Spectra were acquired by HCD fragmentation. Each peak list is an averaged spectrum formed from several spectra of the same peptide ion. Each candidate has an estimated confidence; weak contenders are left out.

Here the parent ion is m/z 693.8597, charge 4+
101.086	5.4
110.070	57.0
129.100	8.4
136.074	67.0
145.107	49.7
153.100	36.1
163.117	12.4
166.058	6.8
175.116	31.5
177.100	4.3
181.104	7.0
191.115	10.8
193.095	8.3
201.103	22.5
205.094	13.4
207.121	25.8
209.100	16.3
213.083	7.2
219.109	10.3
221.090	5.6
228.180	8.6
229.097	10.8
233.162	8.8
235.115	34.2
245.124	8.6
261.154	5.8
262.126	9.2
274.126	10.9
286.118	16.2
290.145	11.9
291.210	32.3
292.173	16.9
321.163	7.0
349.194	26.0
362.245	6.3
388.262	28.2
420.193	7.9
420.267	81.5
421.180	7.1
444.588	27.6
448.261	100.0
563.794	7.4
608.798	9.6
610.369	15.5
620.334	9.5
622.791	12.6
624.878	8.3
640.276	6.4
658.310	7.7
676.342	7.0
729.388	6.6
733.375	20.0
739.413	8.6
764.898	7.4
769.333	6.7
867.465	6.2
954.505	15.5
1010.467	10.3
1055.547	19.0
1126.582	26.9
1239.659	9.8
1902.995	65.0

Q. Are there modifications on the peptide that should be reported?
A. Yes, record an iTRAQ 4-plex tag on the N-terminus and an iTRAQ 4-plex tag on K22.

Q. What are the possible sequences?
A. [iTRAQ4plex]-FGVPMGYGGPHAAFLATSQEYK[iTRAQ4plex]R
Conf.: near certain, 99%

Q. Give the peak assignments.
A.
| m/z | ion |
|---|---|
| 448.26 | b3 |
| 420.27 | a3 |
| 136.07 | imm Y |
| 110.07 | imm H |
| 145.11 | tag ion |
| 235.12 | int PH |
| 175.12 | y1 |
| 1126.58 | y8 |
| 349.19 | b2 |
| 207.12 | int PH-CO |
| 201.10 | int PM-CO |
| 733.38 | b6 |
| 1055.55 | y7 |
| 292.17 | b1 |
| 209.10 | int HA |
| 286.12 | int PMG |
| 610.37 | y3 |
| 954.51 | y6 |
| 622.79 | b11^2+ |
| 290.15 | int AAF |
| 191.12 | int AF-CO |
| 229.10 | int PM |
| 219.11 | int AF |
| 1010.47 | b9 |
| 1239.66 | y9 |
| 620.33 | y9^2+ |
| 233.16 | int FL-CO |
| 739.41 | y4 |
| 193.10 | int GY-CO |
| 658.31 | b12^2+ |
| 764.90 | y12^2+ |
| 563.79 | y8^2+ |
| 676.34 | b5 |
| 181.10 | int HA-CO |
| 729.39 | y11^2+ |
| 867.47 | y5 |
| 261.15 | int FL |
| 221.09 | int GY |

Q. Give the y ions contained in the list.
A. y1, y3, y4, y5, y6, y7, y8, y9, y11 and y12.

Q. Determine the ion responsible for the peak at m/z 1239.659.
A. The peak at m/z 1239.659 comes from y9, that is, the last 9 residues (LATSQEYKR), charge 1+.

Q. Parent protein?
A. Glycine dehydrogenase (decarboxylating) 1, mitochondrial (GLDP1, Q94B78), residues 340 to 362; it is shared, with other genes numbering 1.